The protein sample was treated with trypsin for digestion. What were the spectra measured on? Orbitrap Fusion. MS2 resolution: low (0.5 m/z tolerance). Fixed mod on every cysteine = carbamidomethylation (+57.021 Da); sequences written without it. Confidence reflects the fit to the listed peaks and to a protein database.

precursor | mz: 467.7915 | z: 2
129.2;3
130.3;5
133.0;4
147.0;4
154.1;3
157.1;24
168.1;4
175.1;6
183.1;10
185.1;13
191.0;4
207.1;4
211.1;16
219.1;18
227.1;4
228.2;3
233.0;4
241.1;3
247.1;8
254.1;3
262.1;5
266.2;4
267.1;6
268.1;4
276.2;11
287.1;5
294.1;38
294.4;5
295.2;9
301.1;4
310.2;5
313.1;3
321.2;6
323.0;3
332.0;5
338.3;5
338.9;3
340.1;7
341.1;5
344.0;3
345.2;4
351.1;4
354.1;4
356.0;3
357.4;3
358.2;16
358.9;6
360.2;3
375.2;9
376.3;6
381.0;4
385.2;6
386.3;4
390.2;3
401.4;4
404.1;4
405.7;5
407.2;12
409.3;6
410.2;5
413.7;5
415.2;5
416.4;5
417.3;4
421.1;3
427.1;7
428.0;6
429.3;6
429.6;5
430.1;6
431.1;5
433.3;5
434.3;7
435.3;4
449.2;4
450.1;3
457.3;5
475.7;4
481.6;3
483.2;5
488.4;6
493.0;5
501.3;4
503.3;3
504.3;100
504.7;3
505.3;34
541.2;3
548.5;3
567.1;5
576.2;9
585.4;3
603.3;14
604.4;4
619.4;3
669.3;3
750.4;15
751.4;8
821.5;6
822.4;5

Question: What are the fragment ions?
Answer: y(1)+ = 147.0 | y(2)+ = 294.1 | y(3)+ = 407.2 | y(4)+ = 504.3 | y(5)+ = 603.3 | y(6)+ = 750.4 | y(7)+ = 821.5 | b(2)+ = 185.1 | y(2)-H2O+ = 276.2 | y(3)-NH3+ = 390.2 | a(2)+ = 157.1 | y(5)+ isotope = 604.4 | y(6)+ isotope = 751.4

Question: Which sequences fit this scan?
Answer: {"LAFVPLFK": "99%"}

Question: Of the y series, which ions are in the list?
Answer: y1, y2, y3, y4, y5, y6 and y7.